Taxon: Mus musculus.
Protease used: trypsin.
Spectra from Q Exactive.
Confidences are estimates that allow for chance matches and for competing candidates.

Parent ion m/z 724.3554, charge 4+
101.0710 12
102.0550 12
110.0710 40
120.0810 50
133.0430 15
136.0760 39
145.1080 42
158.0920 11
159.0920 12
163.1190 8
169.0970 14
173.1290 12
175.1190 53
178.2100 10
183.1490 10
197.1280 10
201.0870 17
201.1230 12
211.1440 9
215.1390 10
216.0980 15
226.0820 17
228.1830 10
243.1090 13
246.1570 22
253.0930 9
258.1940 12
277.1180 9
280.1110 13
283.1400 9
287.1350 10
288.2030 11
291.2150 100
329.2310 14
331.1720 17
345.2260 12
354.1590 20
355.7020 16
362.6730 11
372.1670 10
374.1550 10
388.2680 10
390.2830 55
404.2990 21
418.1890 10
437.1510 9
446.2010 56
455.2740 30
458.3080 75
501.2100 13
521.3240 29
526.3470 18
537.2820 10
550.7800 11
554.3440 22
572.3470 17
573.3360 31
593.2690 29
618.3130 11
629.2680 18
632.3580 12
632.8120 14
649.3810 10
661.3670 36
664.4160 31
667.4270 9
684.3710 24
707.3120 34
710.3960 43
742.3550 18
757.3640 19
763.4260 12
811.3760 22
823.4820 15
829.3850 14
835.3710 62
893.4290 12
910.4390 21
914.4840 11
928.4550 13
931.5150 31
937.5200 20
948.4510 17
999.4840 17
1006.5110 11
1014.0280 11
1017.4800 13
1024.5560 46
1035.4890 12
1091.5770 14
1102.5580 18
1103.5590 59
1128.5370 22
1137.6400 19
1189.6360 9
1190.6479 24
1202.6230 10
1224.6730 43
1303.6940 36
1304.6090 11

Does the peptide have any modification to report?
Yes: carbamidomethylation on C15 and an iTRAQ 4-plex tag on K24.

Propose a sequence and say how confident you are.
AYHEQLSVAEITNAC(cam)FEPANQMVK(itraq4)
Estimated confidence: 99%

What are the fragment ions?
- y1, 291.2150
- y2, 390.2830
- y3, 521.3240
- y4, 649.3810
- y5, 763.4260
- y7, 931.5150
- y15++, 948.4510
- b3, 372.1670
- b4, 501.2100
- b5, 629.2680
- b6, 742.3550
- b7, 829.3850
- b8, 928.4550
- b9, 999.4840
- b10, 1128.5370
- y4-NH3, 632.3580
- y7-NH3, 914.4840
- b3-H2O, 354.1590
- b6-H2O++, 362.6730
- b7-H2O, 811.3760
- b8-H2O, 910.4390
- int. PAN, 283.1400
- int. TNA, 287.1350
- int. C(cam)FE, 437.1510
- Imm-Q, 101.0710
- Imm-E, 102.0550
- Imm-H, 110.0710
- Imm-F, 120.0810
- Imm-C(cam), 133.0430
- Imm-Y, 136.0760
- whole tag, 145.1080

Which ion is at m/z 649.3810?
The identity of the m/z 649.3810 peak is y4: the last 4 residues (QMVK), charge 1+.

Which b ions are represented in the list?
b3, b4, b5, b6, b7, b8, b9 and b10.